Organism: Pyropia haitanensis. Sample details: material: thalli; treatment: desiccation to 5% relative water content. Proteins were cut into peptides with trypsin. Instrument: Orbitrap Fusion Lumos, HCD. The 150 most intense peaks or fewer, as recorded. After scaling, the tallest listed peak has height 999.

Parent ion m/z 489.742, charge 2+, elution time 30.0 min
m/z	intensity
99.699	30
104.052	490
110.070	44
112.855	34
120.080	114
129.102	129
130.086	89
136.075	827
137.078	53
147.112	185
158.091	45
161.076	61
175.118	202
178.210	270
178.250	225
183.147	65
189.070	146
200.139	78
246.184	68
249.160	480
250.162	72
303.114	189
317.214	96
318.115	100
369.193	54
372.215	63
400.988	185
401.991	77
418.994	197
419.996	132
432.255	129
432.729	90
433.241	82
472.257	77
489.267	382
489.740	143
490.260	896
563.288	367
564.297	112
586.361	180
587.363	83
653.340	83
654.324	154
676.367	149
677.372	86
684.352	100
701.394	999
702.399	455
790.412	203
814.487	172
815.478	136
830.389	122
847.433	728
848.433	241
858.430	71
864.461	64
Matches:
- MGNIMDAVK	99%
PTMs: none
Intensity explained: 30%
Backbone bonds with an ion: 7 of 8
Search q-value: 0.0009
Explained peaks:
104.05 → immonium M
129.10 → y1-H2O
130.09 → y1-NH3
147.11 → y1
161.08 → a2
189.07 → b2
246.18 → y2
303.11 → b3
317.21 → y3
489.74 → precursor^2
563.29 → y5
676.37 → y6
677.37 → y6 isotope
790.41 → y7
847.43 → y8
848.43 → y8 isotope